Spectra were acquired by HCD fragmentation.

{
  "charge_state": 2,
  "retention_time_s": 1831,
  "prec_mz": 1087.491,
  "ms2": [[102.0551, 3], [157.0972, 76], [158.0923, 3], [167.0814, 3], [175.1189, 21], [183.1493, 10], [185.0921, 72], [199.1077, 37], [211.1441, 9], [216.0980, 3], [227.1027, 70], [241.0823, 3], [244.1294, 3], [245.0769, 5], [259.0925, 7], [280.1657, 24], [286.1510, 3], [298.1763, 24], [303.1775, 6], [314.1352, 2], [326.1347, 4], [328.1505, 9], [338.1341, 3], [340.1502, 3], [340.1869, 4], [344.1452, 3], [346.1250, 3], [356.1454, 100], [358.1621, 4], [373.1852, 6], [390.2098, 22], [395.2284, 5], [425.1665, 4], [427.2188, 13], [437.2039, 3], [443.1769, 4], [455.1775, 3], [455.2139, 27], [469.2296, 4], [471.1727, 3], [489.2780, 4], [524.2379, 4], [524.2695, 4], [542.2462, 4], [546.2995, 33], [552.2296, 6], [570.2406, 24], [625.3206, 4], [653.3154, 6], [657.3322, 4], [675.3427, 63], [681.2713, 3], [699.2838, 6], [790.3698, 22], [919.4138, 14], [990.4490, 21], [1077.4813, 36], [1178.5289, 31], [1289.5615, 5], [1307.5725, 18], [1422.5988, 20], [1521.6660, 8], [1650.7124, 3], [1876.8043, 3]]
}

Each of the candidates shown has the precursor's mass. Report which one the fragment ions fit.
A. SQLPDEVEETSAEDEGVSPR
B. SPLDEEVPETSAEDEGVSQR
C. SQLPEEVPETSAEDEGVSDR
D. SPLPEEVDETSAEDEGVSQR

D; SPLPEEVDETSAEDEGVSQR.

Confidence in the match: almost certain
Labelled peaks: 102.0551 (imm E), 157.0972 (a2), 158.0923 (y1-NH3), 167.0814 (b2-H2O), 175.1189 (y1), 183.1493 (internal PL-CO), 185.0921 (b2), 199.1077 (internal PE-CO), 211.1441 (internal PL), 216.0980 (internal SQ), 227.1027 (internal PE), 241.0823 (internal EE-H2O), 244.1294 (internal GVS), 245.0769 (internal DE), 259.0925 (internal EE), 280.1657 (b3-H2O), 286.1510 (y2-NH3), 298.1763 (b3), 303.1775 (y2), 326.1347 (internal EVD-H2O), 338.1341 (internal PEE-H2O), 340.1502 (internal EEV-H2O), 340.1869 (internal LPE), 344.1452 (internal EVD), 346.1250 (internal DET), 356.1454 (internal PEE), 358.1621 (internal EEV), 373.1852 (y3-NH3), 390.2098 (y3), 395.2284 (b4), 455.2139 (internal PEEV), 469.2296 (internal LPEE), 489.2780 (y4), 524.2695 (b5), 546.2995 (y5), 570.2406 (internal PEEVD), 625.3206 (a6), 653.3154 (b6), 657.3322 (y6-H2O), 675.3427 (y6), 699.2838 (internal PEEVDE), 790.3698 (y7), 919.4138 (y8), 990.4490 (y9), 1077.4813 (y10), 1178.5289 (y11), 1289.5615 (y12-H2O), 1307.5725 (y12), 1422.5988 (y13), 1521.6660 (y14), 1650.7124 (y15), 1876.8043 (y17)